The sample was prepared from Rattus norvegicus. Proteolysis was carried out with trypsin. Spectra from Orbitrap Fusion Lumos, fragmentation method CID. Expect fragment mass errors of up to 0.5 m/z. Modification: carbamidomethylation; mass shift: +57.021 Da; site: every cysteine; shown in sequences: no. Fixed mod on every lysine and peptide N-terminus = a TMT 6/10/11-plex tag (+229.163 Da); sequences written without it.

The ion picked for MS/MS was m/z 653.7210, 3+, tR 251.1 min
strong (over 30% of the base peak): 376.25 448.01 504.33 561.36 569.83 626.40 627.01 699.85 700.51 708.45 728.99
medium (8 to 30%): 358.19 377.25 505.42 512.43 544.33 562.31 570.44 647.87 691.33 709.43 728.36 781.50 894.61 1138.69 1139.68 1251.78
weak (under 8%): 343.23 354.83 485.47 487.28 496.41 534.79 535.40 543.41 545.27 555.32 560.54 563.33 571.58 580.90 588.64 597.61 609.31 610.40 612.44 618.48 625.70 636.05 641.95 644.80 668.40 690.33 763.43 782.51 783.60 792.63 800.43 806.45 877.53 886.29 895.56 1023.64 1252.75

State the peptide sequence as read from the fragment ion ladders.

Neutral precursor mass: 1958.141 Da, from m/z 653.7210 at charge 3+.

y ions, from the C-terminus, starting at water plus a proton (19.018):
y1 376.25: +357.23 = K(+229.16)
y2 504.33: +128.08 = Q
y3 561.36: +57.03 = G
y4 708.45: +147.09 = F
Final y -> MH+: 1250.70 = a stretch that the mass alone does not identify

Starting from a proton (1.007), the b series reads from the N-terminus:
b1 343.23: +342.22 = L/I with the terminal +229.16
b3 555.32: +212.09 = maybe D + P, or L/I + V; order not shown
b4 668.40: +113.08 = L/I
b5 781.50: +113.10 = L/I
b6 894.61: +113.11 = L/I
b7 1023.64: +129.03 = E
b8 1138.69: +115.05 = D
b9 1251.78: +113.09 = L/I

Putting the steps together: L[212.09]LLLEDLFGQK. This is not a full sequence. I and L are not distinguished.

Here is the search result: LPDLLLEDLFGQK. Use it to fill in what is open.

212.09: PD, 212.080 by calculation
Its calculated mass is 1958.149 Da, and the precursor gives 1958.141.

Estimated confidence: 99%
Fragment matches:
343.23 b1
354.83 y4++
358.19 y1-H2O
376.25 y1
377.25 y1 isotope
448.01 b6++
487.28 y2-NH3
504.33 y2
505.42 y2 isotope
512.43 b7++
543.41 y3-H2O
544.33 y3-NH3
545.27 y3-NH3 isotope
555.32 b3
561.36 y3
562.31 y3 isotope
569.83 b8++
626.40 b9++
647.87 parent-H2O+++
668.40 b4
699.85 b10++
708.45 y4
709.43 y4 isotope
728.36 b11++
763.43 b5-H2O
781.50 b5
782.51 b5 isotope
792.63 b12++
894.61 b6
895.56 b6 isotope
1023.64 b7
1138.69 b8
1139.68 b8 isotope
1251.78 b9
1252.75 b9 isotope